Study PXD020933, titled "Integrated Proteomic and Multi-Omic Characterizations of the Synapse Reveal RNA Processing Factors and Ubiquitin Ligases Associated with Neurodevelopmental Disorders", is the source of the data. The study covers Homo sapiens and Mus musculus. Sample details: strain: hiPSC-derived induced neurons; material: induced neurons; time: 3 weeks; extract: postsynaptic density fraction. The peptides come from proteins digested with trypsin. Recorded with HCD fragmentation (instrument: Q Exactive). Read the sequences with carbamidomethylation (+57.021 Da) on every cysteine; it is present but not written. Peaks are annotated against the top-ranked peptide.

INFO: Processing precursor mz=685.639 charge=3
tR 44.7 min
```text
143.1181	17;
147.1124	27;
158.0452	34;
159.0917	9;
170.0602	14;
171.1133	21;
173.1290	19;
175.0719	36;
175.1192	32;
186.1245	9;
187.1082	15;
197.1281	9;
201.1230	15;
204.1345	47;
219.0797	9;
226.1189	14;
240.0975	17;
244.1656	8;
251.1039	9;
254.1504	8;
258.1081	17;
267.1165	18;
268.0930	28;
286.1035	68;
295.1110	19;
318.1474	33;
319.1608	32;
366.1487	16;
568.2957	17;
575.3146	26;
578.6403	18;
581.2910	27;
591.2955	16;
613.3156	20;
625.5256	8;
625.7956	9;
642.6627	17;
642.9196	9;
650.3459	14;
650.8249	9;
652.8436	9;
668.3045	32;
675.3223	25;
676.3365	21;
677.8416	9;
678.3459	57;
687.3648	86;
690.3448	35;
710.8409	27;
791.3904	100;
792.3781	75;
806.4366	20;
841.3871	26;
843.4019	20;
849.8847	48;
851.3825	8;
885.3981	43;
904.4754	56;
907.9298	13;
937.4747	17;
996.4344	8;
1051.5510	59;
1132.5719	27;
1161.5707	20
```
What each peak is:
147.1124 y1
158.0452 b1
186.1245 y2-18
187.1082 y2-17
204.1345 y2
258.1081 a2
268.0930 b2-18
286.1035 b2
319.1608 y3
581.2910 y5
678.3459 y6
710.8409 y12^2
792.3781 y13^2
806.4366 y7
849.8847 y14^2
885.3981 y15^2
937.4747 y8
1161.5707 y10
Proposed peptide: [+27.9949]-EQADYCVSHMKPYVDGK
Match probability: 90%
Modifications: formylation on the N-terminus | Explained intensity: 37% | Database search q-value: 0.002 | Measured neutral mass: 2053.895 Da